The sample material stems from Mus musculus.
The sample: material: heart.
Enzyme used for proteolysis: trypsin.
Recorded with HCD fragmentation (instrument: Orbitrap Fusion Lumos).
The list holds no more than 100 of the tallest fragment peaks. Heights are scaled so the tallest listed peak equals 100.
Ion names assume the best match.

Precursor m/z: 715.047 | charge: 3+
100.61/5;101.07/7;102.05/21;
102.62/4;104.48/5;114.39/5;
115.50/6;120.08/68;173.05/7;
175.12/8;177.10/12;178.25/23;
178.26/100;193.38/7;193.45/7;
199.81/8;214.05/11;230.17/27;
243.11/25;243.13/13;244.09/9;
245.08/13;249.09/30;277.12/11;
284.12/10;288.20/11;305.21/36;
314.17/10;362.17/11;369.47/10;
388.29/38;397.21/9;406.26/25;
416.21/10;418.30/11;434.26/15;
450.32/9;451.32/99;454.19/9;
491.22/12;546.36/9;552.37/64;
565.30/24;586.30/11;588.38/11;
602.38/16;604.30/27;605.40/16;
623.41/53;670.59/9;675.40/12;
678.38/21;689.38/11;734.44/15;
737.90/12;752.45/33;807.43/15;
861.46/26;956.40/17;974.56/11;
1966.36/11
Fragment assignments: 451.32 [y1 +K(tmtpro)] | 552.37 [y2 +T] | 623.41 [y3 +A] | 752.45 [y4 +E] | 249.09 [b2 +TM(ox)] | 362.17 [b3 +L] | 491.22 [b4 +E] | 604.30 [b5 +L] | 605.40 [y3-18] | 734.44 [y4-18] | 586.30 [b5-18] | 101.07 [immonium Q] | 102.05 [immonium E] | 120.08 [immonium F] | 305.21 [whole tag]
Candidate: TM(ox)LELLNQLDGFEATK(tmtpro)
Reliability: very strong
Modifications: oxidation on M2 and a TMTpro tag on K16
Monoisotopic mass: 2142.1203 Da
Bond coverage: 8 of 15
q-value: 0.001
Taxon: Mus musculus
Order not fixed by the main ion series: T1-M2, L6-F12